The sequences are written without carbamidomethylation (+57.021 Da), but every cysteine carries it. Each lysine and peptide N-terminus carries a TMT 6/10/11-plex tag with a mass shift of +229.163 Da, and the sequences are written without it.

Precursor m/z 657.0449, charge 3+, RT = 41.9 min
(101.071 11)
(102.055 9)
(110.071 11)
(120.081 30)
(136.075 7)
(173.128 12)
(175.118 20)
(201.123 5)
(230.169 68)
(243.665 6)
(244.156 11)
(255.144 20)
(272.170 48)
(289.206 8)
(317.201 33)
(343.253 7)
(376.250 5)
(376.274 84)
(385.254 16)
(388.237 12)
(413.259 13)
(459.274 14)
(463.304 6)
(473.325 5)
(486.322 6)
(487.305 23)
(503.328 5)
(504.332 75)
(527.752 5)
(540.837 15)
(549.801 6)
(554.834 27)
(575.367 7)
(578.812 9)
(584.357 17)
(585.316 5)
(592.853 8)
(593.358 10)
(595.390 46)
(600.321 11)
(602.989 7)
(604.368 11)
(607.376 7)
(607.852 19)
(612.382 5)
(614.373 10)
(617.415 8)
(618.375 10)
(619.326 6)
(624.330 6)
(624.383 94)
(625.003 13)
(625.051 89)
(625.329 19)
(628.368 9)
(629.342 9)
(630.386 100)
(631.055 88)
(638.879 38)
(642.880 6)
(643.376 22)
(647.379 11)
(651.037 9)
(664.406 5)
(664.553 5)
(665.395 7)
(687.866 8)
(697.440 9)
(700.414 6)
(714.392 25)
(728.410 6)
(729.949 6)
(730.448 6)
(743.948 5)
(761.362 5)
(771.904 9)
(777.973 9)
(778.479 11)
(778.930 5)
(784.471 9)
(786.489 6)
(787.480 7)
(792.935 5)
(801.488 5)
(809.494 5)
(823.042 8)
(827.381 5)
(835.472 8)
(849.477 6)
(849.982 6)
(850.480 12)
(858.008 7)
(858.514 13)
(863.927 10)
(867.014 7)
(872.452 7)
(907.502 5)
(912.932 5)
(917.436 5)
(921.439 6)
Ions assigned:
y1: 175.118
y2: 272.170
y3: 385.254
y5: 595.390
b1: 317.201
b4: 584.357
b5: 697.440
b6: 784.471
b10++: 604.368
b11++: 687.866
b13++: 792.935
b14++: 849.477
y2-NH3: 255.144
y6-H3PO4: 664.406
y15-H3PO4++: 777.973
b11-H3PO4++: 638.879
b13-H3PO4++: 743.948
a1: 289.206
p-H3PO4+++: 624.383
p-H2O+++: 651.037
intact tag: 230.169
y15-H3PO4++ 13C: 778.479
b14++ 13C: 849.982
b14++ 13C2: 850.480
Likeliest peptide: SPGILSPGIRS[Phospho]PIIPR
Certainty: 0.99
Other candidates: none found
Molecular formula: C83[13C]4H151N23[15N]O25P; Theoretical neutral mass: 1968.1124 Da; Matched intensity: 32%; Bond coverage: 9 of 15; Protein match: CTTNBP2 N-terminal like b isoform 2 (cttnbp2nlb, A0AB40E9R1); Organism: Danio rerio; Order not fixed by the main ion series: P2-I4, P7-R10, P12-I13

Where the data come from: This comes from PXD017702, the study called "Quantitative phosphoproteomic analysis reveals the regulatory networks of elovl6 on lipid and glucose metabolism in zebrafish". The sample comes from Danio rerio. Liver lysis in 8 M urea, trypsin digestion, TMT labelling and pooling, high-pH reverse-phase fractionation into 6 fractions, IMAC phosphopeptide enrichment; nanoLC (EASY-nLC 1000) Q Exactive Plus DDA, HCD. Enzyme: trypsin. The spectra come from Q Exactive Plus, and fragmentation was by HCD.